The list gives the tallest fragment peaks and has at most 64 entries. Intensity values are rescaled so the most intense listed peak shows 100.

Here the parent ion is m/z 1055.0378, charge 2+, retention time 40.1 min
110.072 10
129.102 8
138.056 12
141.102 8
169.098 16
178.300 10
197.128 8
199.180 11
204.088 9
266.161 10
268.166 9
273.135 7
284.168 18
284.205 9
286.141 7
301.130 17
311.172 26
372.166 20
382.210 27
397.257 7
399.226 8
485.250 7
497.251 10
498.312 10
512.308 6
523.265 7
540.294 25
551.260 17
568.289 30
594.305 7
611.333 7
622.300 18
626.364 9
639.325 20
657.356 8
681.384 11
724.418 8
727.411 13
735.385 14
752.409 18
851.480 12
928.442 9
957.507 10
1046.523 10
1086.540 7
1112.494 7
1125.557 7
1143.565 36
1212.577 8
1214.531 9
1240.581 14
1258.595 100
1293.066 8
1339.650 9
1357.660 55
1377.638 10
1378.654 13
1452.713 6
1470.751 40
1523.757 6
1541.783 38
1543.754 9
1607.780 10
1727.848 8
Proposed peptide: APVNWALVN[Deamidated]GETETGATLHK (0.99)
Modified residues: deamidation on N9
Molecular formula: C93H145N25O31
Calculated mass: 2108.0538 Da
Error: +3.4 ppm
Cleavages seen: 13 of 19
Neutral mass: 2108.061 Da
Peak assignments: 110.072 is Imm-H, 129.102 is y1-H2O, 141.102 is a2, 169.098 is b2, 197.128 is int(PV), 266.161 is y2-H2O, 268.166 is b3, 273.135 is int(NW-CO), 301.130 is int(NW), 311.172 is int(PVN), 372.166 is int(NWA), 382.210 is b4, 397.257 is y3, 399.226 is int(ALVN[Deamidated]), 485.250 is int(NWAL), 497.251 is int(PVNW), 540.294 is a5, 551.260 is b5-NH3, 568.289 is b5, 611.333 is a6, 622.300 is b6-NH3, 626.364 is y6, 639.325 is b6, 724.418 is a7, 727.411 is y7, 735.385 is b7-NH3, 752.409 is b7, 851.480 is b8, 957.507 is y9, 1046.523 is p-NH3^2, 1086.540 is y10, 1125.557 is y11-H2O, 1143.565 is y11, 1240.581 is y12-H2O, 1258.595 is y12, 1339.650 is y13-H2O, 1357.660 is y13, 1470.751 is y14, 1541.783 is y15, 1727.848 is y16

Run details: Protein cleavage by trypsin. Note that the data were acquired on Orbitrap Fusion Lumos with HCD fragmentation.